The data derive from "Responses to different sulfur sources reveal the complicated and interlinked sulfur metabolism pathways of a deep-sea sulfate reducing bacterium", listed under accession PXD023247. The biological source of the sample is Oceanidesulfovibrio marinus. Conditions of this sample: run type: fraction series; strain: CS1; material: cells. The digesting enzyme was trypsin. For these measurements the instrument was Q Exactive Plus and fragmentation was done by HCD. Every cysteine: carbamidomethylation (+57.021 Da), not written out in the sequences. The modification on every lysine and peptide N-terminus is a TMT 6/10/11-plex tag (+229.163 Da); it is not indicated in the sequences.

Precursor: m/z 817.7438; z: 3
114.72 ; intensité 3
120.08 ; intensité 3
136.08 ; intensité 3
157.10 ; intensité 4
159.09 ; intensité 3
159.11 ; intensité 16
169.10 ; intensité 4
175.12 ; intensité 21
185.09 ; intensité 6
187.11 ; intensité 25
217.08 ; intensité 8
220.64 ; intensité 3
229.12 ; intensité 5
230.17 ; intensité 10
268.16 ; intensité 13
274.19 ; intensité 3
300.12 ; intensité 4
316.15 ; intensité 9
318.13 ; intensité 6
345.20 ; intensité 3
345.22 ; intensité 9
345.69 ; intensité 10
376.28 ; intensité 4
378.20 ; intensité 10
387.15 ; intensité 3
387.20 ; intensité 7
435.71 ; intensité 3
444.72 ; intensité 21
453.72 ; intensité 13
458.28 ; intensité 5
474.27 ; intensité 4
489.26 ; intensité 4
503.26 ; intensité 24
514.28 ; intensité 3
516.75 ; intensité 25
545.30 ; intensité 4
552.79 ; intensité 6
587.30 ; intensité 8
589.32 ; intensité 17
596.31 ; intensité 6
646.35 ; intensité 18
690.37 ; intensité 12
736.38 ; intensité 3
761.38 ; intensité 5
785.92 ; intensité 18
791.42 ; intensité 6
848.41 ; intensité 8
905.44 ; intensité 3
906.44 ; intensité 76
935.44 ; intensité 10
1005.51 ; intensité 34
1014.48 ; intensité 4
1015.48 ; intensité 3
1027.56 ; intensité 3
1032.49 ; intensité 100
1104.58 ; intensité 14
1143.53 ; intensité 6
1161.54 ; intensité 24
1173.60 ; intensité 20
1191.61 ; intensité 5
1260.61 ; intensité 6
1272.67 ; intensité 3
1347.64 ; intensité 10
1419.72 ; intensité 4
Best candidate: DIMTTDVVSVEPSSDTAEAVR
Probability correct: 99%
Modifications: only the fixed ones
Elemental formula: C99[13C]4H172N25[15N]O40S
Error: +1.9 ppm
Matched intensity: 76%
Bonds covered: 20 of 20
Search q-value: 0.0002
Protein match: CBS domain-containing protein (DQK91_06750, A0A6P1ZIB9)
Protein positions: 6-26
Stretches of unproven order: none
Interpreted peaks:
114.72 ; intensité 3 [?]
120.08 ; intensité 3 [?]
136.08 ; intensité 3 [?]
157.10 ; intensité 4 [PS-CO internal]
159.09 ; intensité 3 [?]
159.11 ; intensité 16 [VS-CO internal]
169.10 ; intensité 4 [VS-H2O internal]
175.12 ; intensité 21 [y1]
185.09 ; intensité 6 [PS internal]
187.11 ; intensité 25 [VS internal]
217.08 ; intensité 8 [TD internal]
220.64 ; intensité 3 [?]
229.12 ; intensité 5 [VE internal]
230.17 ; intensité 10 [cleaved tag]
268.16 ; intensité 13 [?]
274.19 ; intensité 3 [y2]
300.12 ; intensité 4 [TTD-H2O internal]
316.15 ; intensité 9 [TDV internal]
318.13 ; intensité 6 [TTD internal]
345.20 ; intensité 3 [b1]
345.22 ; intensité 9 [y3]
345.69 ; intensité 10 [?]
376.28 ; intensité 4 [?]
378.20 ; intensité 10 [?]
387.15 ; intensité 3 [PSSD internal]
387.20 ; intensité 7 [?]
435.71 ; intensité 3 [?]
444.72 ; intensité 21 [?]
453.72 ; intensité 13 [?]
458.28 ; intensité 5 [b2]
474.27 ; intensité 4 [y4]
489.26 ; intensité 4 [?]
503.26 ; intensité 24 [?]
514.28 ; intensité 3 [?]
516.75 ; intensité 25 [y10(2+)]
545.30 ; intensité 4 [y5]
552.79 ; intensité 6 [?]
587.30 ; intensité 8 [?]
589.32 ; intensité 17 [b3]
596.31 ; intensité 6 [?]
646.35 ; intensité 18 [y6]
690.37 ; intensité 12 [b4]
736.38 ; intensité 3 [?]
761.38 ; intensité 5 [y7]
785.92 ; intensité 18 [?]
791.42 ; intensité 6 [b5]
848.41 ; intensité 8 [y8]
905.44 ; intensité 3 [?]
906.44 ; intensité 76 [b6]
935.44 ; intensité 10 [y9]
1005.51 ; intensité 34 [b7]
1014.48 ; intensité 4 [y10-H2O]
1015.48 ; intensité 3 [y10-NH3]
1027.56 ; intensité 3 [?]
1032.49 ; intensité 100 [y10]
1104.58 ; intensité 14 [b8]
1143.53 ; intensité 6 [y11-H2O]
1161.54 ; intensité 24 [y11]
1173.60 ; intensité 20 [b9-H2O]
1191.61 ; intensité 5 [b9]
1260.61 ; intensité 6 [y12]
1272.67 ; intensité 3 [b10-H2O]
1347.64 ; intensité 10 [y13]
1419.72 ; intensité 4 [b11]